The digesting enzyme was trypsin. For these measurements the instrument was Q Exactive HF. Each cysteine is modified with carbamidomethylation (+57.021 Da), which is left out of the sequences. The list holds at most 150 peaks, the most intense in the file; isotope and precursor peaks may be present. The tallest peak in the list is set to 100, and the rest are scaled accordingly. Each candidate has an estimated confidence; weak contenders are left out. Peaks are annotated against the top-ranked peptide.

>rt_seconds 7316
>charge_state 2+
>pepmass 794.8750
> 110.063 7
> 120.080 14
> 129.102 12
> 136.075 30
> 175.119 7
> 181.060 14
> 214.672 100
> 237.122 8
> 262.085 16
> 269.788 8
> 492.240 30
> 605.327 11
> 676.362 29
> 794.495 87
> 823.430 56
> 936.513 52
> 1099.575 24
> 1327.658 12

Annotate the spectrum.
y1 175.12
y4 492.24
y5 605.33
y6 676.36
y7 823.43
y8 936.51
y9 1099.58
y11 1327.66
b2 262.09
imm(F) 120.08
imm(Y) 136.08

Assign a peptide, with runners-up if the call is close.
NM[Oxidation]NNYLFAITSER (99%)

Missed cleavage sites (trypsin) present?
Count: 0.

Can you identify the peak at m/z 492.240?
That's y4 at m/z 492.240, in other words the last 4 residues (TSER), charge 1+.

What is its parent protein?
Uncharacterized protein (NAMH_1050, B9L9Z1, Nautilia profundicola), residues 31 to 43.